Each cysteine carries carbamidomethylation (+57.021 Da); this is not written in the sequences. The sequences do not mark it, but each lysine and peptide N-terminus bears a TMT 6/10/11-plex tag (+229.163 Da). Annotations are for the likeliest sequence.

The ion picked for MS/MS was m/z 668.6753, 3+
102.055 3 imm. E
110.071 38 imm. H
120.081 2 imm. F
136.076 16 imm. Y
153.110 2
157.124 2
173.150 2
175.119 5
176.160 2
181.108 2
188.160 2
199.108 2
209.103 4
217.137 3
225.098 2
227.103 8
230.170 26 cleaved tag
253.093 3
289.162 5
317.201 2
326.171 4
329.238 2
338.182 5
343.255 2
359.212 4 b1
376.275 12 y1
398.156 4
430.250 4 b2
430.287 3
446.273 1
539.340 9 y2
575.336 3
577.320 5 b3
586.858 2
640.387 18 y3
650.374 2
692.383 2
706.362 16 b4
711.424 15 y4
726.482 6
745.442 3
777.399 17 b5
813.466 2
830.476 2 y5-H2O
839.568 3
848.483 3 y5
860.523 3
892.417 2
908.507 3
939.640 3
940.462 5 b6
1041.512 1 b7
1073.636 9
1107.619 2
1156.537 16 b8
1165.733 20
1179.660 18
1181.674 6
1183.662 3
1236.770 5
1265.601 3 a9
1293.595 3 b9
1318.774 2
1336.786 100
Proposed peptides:
- EAFEAYTDHATYK - 0.99
Modifications: only the fixed ones
Chemical formula: C86[13C]8H136N18[15N]2O28
Precursor error: -0.1 ppm
Bonds covered: 12 of 12
Protein match: Plexin-B2 (PLXNB2, O15031)
Residues whose order the peaks leave open: none

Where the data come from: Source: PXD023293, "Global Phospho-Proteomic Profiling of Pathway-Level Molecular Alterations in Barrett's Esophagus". Organism of origin: Homo sapiens. Sample details: material: esophageal biopsy; multiplexed: Barrett's esophagus, paired adjacent normal and non-Barrett's control biopsies. Cleavage enzyme: trypsin. What were the spectra measured on? Q Exactive HF-X. Fragment peaks have been charge-reduced to 1+ wherever their charge could be determined.